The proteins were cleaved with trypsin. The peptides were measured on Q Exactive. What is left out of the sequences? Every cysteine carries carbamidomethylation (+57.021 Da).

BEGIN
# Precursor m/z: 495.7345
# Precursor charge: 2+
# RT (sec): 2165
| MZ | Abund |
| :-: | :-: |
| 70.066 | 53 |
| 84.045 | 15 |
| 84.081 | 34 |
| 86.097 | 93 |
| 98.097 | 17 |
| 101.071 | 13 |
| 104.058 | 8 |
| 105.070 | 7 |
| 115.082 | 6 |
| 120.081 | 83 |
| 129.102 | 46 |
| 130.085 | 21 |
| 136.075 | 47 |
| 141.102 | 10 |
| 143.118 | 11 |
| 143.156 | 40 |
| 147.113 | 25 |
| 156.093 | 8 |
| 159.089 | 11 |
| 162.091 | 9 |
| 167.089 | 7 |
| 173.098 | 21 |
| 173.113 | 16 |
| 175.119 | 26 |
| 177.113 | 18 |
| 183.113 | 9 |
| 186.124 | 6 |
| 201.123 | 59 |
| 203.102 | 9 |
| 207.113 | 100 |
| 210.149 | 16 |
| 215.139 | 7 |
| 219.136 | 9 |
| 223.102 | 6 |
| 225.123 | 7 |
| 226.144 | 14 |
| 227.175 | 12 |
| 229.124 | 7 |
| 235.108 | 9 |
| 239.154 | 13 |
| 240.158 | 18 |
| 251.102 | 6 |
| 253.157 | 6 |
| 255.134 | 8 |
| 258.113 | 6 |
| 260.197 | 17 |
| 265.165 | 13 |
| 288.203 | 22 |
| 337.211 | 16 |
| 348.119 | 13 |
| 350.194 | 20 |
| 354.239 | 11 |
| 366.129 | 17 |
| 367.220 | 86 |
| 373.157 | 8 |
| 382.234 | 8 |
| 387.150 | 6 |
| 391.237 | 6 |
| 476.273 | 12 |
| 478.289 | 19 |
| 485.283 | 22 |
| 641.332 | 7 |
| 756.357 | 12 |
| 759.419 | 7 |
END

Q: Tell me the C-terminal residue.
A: Lysine, i.e. K.

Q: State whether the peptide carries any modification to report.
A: No modifications to list.

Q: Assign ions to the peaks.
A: 84.081 (immonium K-NH3); 86.097 (immonium L/I); 120.081 (immonium F); 129.102 (y1-H2O); 130.085 (y1-NH3); 136.075 (immonium Y); 147.113 (y1); 207.113 (a2); 235.108 (b2); 260.197 (y2); 348.119 (internal-DSY-H2O); 366.129 (internal-DSY); 391.237 (y3); 641.332 (y5); 756.357 (y6)

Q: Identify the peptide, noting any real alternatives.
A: SFDSYMLK
Confidence: secure, 98%